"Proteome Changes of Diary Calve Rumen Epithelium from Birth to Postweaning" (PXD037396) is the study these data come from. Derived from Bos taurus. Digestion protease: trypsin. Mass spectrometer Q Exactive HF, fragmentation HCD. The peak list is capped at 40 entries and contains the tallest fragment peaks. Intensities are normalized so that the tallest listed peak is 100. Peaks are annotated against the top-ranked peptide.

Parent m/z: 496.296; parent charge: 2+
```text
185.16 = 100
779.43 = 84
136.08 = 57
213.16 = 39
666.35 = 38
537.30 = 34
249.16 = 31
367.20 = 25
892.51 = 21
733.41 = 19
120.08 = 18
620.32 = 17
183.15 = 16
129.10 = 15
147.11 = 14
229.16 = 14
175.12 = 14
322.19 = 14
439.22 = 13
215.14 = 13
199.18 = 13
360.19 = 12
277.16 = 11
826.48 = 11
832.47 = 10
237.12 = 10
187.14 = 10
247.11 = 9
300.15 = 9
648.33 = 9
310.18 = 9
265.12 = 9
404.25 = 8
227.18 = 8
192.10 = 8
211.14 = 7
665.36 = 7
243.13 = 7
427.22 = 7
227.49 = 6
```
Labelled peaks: 147.11 y1; 310.18 y2; 367.20 y3; 537.30 y5; 666.35 y6; 779.43 y7; 892.51 y8; 213.16 b2; 129.10 y1-H2O; 648.33 y6-H2O; 185.16 a2; 199.18 int LL-CO; 215.14 int LE-CO; 227.18 int LL; 243.13 int LE; 300.15 int LEG; 136.08 Y immonium
Proposed peptides:
1) VLLEGLGYK (confident)
Chemical formula: C47H78N10O13 | Monoisotopic mass: 990.5750 Da | Backbone bonds with an ion: 7 of 8 | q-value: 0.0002 | Protein: Caspase-1 (CASP1, A0A3Q1MFA5) | Residues: 190-198 | Precursor neutral mass: 990.577 Da | Order not shown by the fragments: G5-L6